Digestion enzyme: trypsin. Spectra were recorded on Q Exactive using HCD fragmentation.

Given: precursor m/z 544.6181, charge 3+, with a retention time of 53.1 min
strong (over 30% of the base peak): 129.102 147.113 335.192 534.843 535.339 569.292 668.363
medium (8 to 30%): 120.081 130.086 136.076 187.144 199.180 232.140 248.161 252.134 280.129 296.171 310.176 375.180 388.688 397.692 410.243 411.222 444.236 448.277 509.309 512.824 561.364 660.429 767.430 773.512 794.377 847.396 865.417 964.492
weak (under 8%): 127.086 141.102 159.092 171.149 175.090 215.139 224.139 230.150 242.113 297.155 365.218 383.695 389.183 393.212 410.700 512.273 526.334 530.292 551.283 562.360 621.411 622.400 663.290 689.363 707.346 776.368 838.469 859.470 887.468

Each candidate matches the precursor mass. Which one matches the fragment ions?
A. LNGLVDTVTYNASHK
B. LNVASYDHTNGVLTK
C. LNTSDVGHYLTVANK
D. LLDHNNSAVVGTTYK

(D)
Matched b and y ions per candidate: 2 for A, 2 for B, 1 for C and 14 for D.

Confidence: secure, 99%
What each peak is: 129.10 = y1-H2O, 130.09 = y1-NH3, 136.08 = immonium Y, 147.11 = y1, 199.18 = a2, 297.16 = b5++, 310.18 = y2, 388.69 = b7-H2O++, 389.18 = b7-NH3++, 393.21 = y3-H2O, 397.69 = b7++, 411.22 = y3, 512.27 = y4, 551.28 = y5-H2O, 569.29 = y5, 668.36 = y6, 707.35 = b6, 767.43 = y7, 776.37 = b7-H2O, 794.38 = b7, 838.47 = y8, 847.40 = b8-H2O, 865.42 = b8, 964.49 = b9